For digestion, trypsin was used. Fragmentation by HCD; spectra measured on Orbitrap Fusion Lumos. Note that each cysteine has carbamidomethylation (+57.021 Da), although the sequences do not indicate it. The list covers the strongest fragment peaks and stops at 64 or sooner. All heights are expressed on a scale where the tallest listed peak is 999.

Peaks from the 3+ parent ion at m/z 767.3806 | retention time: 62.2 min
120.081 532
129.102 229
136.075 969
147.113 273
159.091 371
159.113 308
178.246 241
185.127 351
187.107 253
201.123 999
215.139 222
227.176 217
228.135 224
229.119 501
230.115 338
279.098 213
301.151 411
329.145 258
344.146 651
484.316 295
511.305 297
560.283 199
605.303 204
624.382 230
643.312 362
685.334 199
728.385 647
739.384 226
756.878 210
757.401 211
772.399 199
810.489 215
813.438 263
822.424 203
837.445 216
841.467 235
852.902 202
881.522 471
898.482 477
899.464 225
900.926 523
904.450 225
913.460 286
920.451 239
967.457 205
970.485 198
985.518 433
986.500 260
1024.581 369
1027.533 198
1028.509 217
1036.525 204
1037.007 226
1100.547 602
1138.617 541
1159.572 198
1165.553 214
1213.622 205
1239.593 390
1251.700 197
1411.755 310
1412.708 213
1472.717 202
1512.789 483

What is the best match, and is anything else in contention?
VEDMAELTCLNE(+14.02)ASVLHNLK
Probability correct: 90%

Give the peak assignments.
129.102 y1-H2O | 147.113 y1 | 201.123 a2 | 229.119 b2 | 329.145 internal-NE(+14.02)A | 344.146 b3 | 511.305 y4 | 624.382 y5 | 810.489 y7 | 813.438 y14 2+ | 881.522 y8 | 970.485 y17-NH3 2+ | 1024.581 y9 | 1036.525 y18 2+ | 1138.617 y10 | 1251.700 y11 | 1411.755 y12 | 1512.789 y13